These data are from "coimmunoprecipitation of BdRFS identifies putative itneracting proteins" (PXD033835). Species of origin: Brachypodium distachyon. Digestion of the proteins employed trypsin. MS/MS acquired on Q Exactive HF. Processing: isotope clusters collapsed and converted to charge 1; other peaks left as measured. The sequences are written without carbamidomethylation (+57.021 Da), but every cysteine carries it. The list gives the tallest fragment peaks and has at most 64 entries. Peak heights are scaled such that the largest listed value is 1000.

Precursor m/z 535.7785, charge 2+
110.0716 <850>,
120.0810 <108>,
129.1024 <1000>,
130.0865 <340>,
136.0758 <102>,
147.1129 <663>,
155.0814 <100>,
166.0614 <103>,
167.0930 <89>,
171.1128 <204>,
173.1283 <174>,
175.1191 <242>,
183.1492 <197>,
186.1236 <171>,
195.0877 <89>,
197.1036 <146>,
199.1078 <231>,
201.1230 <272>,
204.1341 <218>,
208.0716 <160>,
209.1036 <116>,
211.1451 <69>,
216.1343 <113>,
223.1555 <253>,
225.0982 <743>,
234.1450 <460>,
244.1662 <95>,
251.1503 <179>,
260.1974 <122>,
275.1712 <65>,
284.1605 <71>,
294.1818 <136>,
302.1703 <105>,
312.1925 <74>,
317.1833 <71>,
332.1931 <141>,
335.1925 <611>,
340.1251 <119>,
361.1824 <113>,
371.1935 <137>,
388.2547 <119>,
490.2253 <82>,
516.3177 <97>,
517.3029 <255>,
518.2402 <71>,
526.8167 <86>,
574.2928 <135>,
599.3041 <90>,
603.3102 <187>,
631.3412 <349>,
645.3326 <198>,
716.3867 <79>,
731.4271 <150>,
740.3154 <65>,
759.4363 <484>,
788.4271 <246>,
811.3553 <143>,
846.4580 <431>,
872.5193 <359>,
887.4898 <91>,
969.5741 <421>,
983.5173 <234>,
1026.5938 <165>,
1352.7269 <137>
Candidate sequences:
- SHDTLEGALK [99%]
Formula: C45H75N13O17
Matched intensity: 40%
Fragment ions: immonium H at 110.0716, y1-H2O at 129.1024, y1-NH3 at 130.0865, y1 at 147.1129, a2 at 197.1036, b2 at 225.0982, y2 at 260.1974, b3 at 340.1251, int LEGA at 371.1935, y4 at 388.2547, y5 at 517.3029, y7 at 731.4271, b7 at 740.3154, b8 at 811.3553, y8 at 846.4580, y9 at 983.5173